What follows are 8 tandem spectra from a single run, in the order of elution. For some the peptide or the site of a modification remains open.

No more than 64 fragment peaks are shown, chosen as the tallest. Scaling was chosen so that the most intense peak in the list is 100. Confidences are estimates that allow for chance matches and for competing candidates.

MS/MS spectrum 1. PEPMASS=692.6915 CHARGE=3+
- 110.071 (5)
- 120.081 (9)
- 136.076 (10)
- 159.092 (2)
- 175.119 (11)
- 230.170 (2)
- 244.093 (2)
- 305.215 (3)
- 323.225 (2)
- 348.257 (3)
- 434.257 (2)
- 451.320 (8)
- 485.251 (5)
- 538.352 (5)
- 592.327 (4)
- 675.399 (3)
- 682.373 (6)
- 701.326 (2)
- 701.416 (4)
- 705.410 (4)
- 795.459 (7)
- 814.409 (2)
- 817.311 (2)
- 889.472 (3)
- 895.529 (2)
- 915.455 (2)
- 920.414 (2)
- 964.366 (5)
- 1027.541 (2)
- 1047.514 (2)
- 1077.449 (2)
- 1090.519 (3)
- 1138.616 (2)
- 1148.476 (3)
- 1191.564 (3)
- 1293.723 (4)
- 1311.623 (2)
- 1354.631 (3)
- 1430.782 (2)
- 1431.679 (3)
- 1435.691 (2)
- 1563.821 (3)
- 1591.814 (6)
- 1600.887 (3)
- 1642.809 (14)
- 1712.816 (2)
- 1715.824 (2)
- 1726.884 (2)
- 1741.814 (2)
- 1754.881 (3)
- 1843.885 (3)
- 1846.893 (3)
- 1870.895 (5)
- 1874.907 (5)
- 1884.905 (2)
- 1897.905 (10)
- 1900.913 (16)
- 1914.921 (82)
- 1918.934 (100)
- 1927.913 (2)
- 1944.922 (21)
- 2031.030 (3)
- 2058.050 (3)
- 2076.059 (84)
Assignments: none made
Candidate peptides: none found
Precursor neutral mass: 2075.053 Da

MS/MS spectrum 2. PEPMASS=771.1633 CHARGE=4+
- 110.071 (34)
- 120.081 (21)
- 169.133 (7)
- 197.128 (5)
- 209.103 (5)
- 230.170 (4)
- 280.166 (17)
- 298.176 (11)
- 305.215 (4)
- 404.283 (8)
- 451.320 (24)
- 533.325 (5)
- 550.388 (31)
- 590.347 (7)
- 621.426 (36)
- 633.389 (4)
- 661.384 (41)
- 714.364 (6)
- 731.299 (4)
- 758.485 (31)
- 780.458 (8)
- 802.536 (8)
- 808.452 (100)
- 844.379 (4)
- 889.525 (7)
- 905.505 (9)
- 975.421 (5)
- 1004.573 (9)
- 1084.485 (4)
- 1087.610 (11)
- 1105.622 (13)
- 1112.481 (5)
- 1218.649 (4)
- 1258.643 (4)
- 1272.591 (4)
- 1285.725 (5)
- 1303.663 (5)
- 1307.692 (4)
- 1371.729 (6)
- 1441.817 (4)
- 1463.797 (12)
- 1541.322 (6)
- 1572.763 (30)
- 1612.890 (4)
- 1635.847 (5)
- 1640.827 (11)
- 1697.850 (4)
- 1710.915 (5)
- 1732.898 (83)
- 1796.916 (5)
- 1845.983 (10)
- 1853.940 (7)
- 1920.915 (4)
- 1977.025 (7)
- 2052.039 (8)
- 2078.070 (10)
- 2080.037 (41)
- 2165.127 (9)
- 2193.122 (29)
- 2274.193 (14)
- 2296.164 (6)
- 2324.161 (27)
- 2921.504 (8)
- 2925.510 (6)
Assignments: 110.071 is immonium H | 120.081 is immonium F | 169.133 is internal PV-CO | 197.128 is internal PV | 209.103 is internal HA | 280.166 is internal PVT-H2O | 298.176 is internal PVT | 305.215 is cleaved tag | 404.283 is b1 | 451.320 is y1 | 533.325 is b2 | 550.388 is y2 | 590.347 is b3 | 621.426 is y3 | 633.389 is a4 | 661.384 is b4 | 758.485 is y4 | 780.458 is a5 | 808.452 is b5 | 889.525 is y5 | 905.505 is b6 | 1004.573 is b7 | 1087.610 is b8-H2O | 1105.622 is b8 | 1218.649 is b9-H2O | 1285.725 is y9 | 1441.817 is y11 | 1541.322 is precursor++ | 1635.847 is y13 | 1640.827 is b13 | 1697.850 is b14 | 1732.898 is y14 | 1796.916 is b15 | 1845.983 is y15 | 1853.940 is b16 | 1977.025 is y16 | 2052.039 is a18 | 2078.070 is y17 | 2080.037 is b18 | 2165.127 is a19 | 2193.122 is b19 | 2274.193 is y19 | 2296.164 is a20 | 2324.161 is b20
Candidate peptides:
* (tmtpro)-VEGAFPVTMLPGDGVGPELMHAVK(tmtpro), carrying a sodium ion in place of a proton (+21.982 Da) at an undetermined site (very likely, 90%)
Species: Rattus norvegicus
Precursor neutral mass: 3080.624 Da

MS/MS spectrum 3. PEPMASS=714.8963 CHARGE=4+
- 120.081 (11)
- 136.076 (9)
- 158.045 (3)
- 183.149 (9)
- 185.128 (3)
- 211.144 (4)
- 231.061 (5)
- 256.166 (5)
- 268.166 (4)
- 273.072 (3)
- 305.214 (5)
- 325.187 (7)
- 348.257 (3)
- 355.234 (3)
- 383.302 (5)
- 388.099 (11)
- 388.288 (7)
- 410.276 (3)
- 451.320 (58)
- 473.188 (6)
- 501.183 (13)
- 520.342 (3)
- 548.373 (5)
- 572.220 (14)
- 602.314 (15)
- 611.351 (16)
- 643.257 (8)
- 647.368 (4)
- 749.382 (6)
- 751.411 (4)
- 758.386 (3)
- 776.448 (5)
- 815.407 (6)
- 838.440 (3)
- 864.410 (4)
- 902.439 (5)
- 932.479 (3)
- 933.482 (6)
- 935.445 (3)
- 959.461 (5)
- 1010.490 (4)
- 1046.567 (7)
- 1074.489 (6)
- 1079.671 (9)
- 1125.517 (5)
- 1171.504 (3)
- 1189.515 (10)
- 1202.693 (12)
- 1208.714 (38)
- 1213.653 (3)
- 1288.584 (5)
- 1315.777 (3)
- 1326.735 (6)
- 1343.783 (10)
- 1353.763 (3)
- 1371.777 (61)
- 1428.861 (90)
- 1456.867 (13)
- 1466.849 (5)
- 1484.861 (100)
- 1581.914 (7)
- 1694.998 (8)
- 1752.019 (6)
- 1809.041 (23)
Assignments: 120.081 is immonium F | 136.076 is immonium Y | 183.149 is internal LP-CO | 185.128 is internal LA | 211.144 is internal LP | 268.166 is internal PIG | 305.214 is cleaved tag | 325.187 is internal PIGG | 451.320 is y1 | 602.314 is y2 | 647.368 is b3 | 749.382 is y3 | 864.410 is y4 | 935.445 is y5 | 1079.671 is b4 | 1208.714 is b5 | 1343.783 is a6 | 1353.763 is b6-H2O | 1371.777 is b6 | 1456.867 is a7 | 1466.849 is b7-H2O | 1484.861 is b7 | 1581.914 is b8 | 1694.998 is b9 | 1752.019 is b10 | 1809.041 is b11
Candidate peptides:
* (tmtpro)-NLDK(tmtpro)EYLPIGGLADFC(triox)K(tmtpro) (very likely, 90%)
Mods: a TMTpro tag on the N-terminus, a TMTpro tag on K4, trioxidation on C16 and a TMTpro tag on K17
Calculated monoisotopic mass: 2855.5561 Da
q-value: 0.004
Precursor neutral mass: 2855.556 Da
Order not fixed by the main ion series: N1-D3

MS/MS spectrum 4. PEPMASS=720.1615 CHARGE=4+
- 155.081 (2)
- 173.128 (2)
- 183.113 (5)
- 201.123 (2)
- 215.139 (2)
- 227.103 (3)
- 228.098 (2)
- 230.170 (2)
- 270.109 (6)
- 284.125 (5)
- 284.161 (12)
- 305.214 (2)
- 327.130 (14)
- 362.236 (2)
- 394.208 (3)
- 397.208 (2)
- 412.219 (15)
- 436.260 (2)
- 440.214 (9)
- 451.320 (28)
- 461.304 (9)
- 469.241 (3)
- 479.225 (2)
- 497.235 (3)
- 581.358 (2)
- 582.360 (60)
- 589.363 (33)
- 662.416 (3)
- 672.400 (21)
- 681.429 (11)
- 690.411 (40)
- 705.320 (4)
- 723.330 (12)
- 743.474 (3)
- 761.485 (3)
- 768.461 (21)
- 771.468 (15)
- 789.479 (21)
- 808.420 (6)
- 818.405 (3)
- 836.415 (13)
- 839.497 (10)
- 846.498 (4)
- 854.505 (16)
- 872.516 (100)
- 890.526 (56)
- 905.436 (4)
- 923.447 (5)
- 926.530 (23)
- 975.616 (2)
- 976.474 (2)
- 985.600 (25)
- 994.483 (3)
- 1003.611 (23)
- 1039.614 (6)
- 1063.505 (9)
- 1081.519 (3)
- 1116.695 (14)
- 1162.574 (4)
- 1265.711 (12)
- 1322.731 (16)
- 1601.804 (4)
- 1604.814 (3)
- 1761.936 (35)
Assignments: 155.081 is internal PG | 173.128 is internal TV-CO | 183.113 is internal TV-H2O | 201.123 is internal TV | 215.139 is internal TL | 227.103 is internal PE | 270.109 is internal PGD | 284.125 is internal GPE | 305.214 is cleaved tag | 327.130 is internal PGDG | 362.236 is b1 | 397.208 is internal IGPE | 440.214 is internal PGDGI | 451.320 is y1 | 461.304 is b2 | 497.235 is internal PGDGIG | 582.360 is y2 | 589.363 is b3 | 662.416 is a4 | 672.400 is b4-H2O | 681.429 is y3 | 690.411 is b4 | 761.485 is a5 | 768.461 is y4 | 771.468 is b5-H2O | 789.479 is b5 | 839.497 is y5 | 872.516 is b6-H2O | 890.526 is b6 | 926.530 is y6 | 975.616 is a7 | 985.600 is b7-H2O | 1003.611 is b7 | 1039.614 is y7 | 1116.695 is b8 | 1265.711 is y9 | 1322.731 is y10 | 1761.936 is y15
Candidate peptides:
* (tmtpro)-GVQTVTLIPGDGIGPEISASVMK(tmtpro) (near certain, 99%)
Mods: a TMTpro tag on the N-terminus and a TMTpro tag on K23
Calculated monoisotopic mass: 2876.6178 Da
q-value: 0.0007
Species: Rattus norvegicus
Precursor neutral mass: 2876.617 Da
Specificity: one end was not made by the enzyme
Order not fixed by the main ion series: P9-I13, P15-E16

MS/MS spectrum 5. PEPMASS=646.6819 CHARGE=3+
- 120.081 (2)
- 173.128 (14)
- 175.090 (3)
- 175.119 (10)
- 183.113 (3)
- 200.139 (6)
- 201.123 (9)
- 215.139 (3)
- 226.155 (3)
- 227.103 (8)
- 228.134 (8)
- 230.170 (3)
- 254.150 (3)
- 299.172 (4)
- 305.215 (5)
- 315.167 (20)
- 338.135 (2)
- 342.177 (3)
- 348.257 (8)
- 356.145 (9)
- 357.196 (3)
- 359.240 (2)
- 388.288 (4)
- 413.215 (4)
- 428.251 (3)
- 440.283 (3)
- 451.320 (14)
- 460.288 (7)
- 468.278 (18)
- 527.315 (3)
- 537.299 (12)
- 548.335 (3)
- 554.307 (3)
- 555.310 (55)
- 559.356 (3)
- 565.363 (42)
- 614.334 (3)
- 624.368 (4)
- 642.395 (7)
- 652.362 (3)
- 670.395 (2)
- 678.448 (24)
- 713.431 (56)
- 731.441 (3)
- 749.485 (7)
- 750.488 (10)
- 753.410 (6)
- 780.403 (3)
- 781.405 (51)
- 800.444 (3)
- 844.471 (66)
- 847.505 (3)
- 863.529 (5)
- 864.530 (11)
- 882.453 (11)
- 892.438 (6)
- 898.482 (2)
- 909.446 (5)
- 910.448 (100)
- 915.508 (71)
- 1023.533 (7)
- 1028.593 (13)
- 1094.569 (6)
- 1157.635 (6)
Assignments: 173.128 is internal VT-CO | 175.119 is y1 | 183.113 is internal T(-h2o)V | 201.123 is internal VT | 227.103 is internal PE | 254.150 is internal AT(-h2o)V | 305.215 is cleaved tag | 338.135 is internal PEE-H2O | 356.145 is internal PEE | 359.240 is y3 | 440.283 is a1 | 460.288 is y4 | 468.278 is b1 | 527.315 is a2 | 537.299 is b2-H2O | 555.310 is b2 | 559.356 is y5 | 624.368 is a3 | 642.395 is y6 | 652.362 is b3 | 713.431 is y7 | 753.410 is a4 | 781.405 is b4 | 844.471 is y8 | 882.453 is a5 | 892.438 is b5-H2O | 898.482 is y9-NH3 | 910.448 is b5 | 915.508 is y9 | 1023.533 is b6 | 1028.593 is y10 | 1094.569 is b7 | 1157.635 is y11
Candidate peptides:
* (tmtpro)-YSPEEIAMAT(-h2o)VTALR (very likely, 90%)
Mods: a TMTpro tag on the N-terminus and dehydration on T10
Calculated monoisotopic mass: 1937.0253 Da
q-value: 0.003
Species: Rattus norvegicus
Precursor neutral mass: 1937.024 Da
Order not fixed by the main ion series: A13-L14

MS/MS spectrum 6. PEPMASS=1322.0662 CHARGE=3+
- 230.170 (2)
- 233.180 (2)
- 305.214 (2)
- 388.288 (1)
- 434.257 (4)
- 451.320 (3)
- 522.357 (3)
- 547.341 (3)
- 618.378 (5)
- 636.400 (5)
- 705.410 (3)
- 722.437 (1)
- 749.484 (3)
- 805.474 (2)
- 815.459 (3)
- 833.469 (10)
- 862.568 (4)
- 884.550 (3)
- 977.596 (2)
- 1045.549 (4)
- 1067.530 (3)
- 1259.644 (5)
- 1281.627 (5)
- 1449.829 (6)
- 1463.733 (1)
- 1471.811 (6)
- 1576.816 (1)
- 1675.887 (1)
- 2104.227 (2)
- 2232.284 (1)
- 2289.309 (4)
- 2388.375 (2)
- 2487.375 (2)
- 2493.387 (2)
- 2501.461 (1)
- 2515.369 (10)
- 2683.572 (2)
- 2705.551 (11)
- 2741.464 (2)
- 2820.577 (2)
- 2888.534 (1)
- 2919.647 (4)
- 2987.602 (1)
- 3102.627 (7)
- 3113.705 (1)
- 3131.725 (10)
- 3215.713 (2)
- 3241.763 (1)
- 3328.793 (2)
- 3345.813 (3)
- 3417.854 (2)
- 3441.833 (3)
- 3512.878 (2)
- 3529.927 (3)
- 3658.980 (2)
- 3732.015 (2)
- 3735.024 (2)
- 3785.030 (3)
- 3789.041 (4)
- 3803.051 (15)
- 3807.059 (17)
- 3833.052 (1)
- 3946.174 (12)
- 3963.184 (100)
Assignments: 305.214 is cleaved tag | 434.257 is b1 | 451.320 is y1 | 522.357 is y2 | 547.341 is b2 | 618.378 is b3 | 636.400 is y3 | 705.410 is b4 | 749.484 is y4 | 805.474 is a5 | 815.459 is b5-H2O | 833.469 is b5 | 862.568 is y5 | 977.596 is y6 | 1045.549 is b7 | 1259.644 is b9 | 1463.733 is b11 | 1471.811 is y10 | 1576.816 is b12 | 1675.887 is b13 | 2104.227 is y13 | 2232.284 is y15 | 2289.309 is y16 | 2388.375 is y17 | 2493.387 is b19 | 2501.461 is y18 | 2705.551 is y20 | 2741.464 is b21 | 2820.577 is y21 | 2888.534 is b22 | 2919.647 is y22 | 2987.602 is b23 | 3102.627 is b24 | 3113.705 is y24-H2O | 3131.725 is y24 | 3215.713 is b25 | 3241.763 is y25-H2O | 3328.793 is b26 | 3417.854 is y27
Candidate peptides:
* (tmtpro)-ELASQPDVDGFLVGGASLK(tmtpro)PEFVDIINAK(tmtpro) plus a sodium ion in place of a proton (+21.982 Da), site not determined (very likely, 90%)
Precursor neutral mass: 3963.177 Da

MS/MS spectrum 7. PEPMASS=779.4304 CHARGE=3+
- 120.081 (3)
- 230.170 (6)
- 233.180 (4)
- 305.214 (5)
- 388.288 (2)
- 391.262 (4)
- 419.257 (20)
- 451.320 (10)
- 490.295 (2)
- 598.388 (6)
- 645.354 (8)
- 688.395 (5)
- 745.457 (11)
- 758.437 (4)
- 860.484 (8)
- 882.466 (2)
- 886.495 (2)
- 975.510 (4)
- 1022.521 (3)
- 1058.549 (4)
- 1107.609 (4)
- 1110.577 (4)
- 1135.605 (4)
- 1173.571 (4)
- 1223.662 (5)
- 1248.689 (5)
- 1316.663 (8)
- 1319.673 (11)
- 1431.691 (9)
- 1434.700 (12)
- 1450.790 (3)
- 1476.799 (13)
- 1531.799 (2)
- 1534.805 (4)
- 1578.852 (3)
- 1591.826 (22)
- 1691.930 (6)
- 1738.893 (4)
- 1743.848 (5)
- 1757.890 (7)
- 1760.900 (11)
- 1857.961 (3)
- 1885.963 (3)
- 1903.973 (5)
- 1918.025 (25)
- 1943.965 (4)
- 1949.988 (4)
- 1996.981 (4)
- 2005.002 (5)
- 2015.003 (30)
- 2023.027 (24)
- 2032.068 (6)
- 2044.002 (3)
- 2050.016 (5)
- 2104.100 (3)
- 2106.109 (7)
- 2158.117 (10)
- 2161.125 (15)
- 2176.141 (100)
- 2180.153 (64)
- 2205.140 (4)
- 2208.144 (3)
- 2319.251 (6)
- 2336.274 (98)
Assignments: none made
Candidate peptides: not identified
Precursor neutral mass: 2335.269 Da

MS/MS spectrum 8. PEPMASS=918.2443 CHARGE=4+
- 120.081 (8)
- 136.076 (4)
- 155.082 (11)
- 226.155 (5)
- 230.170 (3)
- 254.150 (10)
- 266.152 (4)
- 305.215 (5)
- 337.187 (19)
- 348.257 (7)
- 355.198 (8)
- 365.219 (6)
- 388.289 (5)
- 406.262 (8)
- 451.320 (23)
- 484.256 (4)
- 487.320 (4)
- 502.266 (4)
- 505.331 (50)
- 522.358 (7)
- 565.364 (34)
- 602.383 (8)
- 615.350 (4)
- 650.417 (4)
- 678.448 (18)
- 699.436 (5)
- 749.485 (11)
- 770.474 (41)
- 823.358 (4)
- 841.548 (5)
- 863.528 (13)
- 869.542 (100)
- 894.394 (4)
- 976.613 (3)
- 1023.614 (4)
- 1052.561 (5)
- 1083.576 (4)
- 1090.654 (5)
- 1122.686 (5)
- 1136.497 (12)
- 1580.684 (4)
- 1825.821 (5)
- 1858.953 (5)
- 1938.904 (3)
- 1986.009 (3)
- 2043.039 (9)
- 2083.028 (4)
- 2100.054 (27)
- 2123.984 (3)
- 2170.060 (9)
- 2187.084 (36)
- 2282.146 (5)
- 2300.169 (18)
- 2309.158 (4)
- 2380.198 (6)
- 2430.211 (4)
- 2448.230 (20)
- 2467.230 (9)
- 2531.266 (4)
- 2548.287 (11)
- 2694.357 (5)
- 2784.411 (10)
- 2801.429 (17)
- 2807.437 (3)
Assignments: 120.081 is immonium F | 155.082 is internal PG | 254.150 is internal VPG | 266.152 is internal PPA | 305.215 is cleaved tag | 355.198 is internal PGVT | 365.219 is internal VPPA | 406.262 is b1 | 451.320 is y1 | 487.320 is b2-H2O | 502.266 is internal PGVTF | 505.331 is b2 | 565.364 is y2 | 602.383 is b3 | 615.350 is internal PGVTFL | 678.448 is y3 | 699.436 is b4 | 749.485 is y4 | 770.474 is b5 | 841.548 is a6 | 863.528 is y5 | 869.542 is b6 | 976.613 is y6 | 1023.614 is b8 | 1090.654 is y7 | 1122.686 is b9 | 1986.009 is y15 | 2043.039 is y16 | 2083.028 is y17-NH3 | 2100.054 is y17 | 2170.060 is y18-NH3 | 2187.084 is y18 | 2282.146 is y19-H2O | 2300.169 is y19 | 2309.158 is b20 | 2380.198 is b21 | 2430.211 is y20-NH3 | 2467.230 is b22 | 2531.266 is y21-NH3 | 2548.287 is y21 | 2694.357 is b24 | 2784.411 is y24-NH3 | 2801.429 is y24 | 2807.437 is b25
Candidate peptides:
* (tmtpro)-TVPPAVPGVTFLSGGQSEEEASINLNAINK(tmtpro) and a sodium ion in place of a proton (+21.982 Da), position not fixed by the fragments (very likely, 90%)
Precursor neutral mass: 3668.948 Da

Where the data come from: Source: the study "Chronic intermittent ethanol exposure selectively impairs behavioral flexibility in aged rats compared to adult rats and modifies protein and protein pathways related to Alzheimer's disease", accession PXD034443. Derived from Rattus norvegicus. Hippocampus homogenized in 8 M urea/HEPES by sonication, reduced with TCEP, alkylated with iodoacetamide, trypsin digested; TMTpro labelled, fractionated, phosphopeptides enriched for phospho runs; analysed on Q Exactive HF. Sample details: material: hippocampus; time: aged (70 weeks old at start); tmt mix: ethanol gavage and water gavage rats; fraction: 6. Peptides were generated by digestion with trypsin. What were the spectra measured on? Q Exactive HF.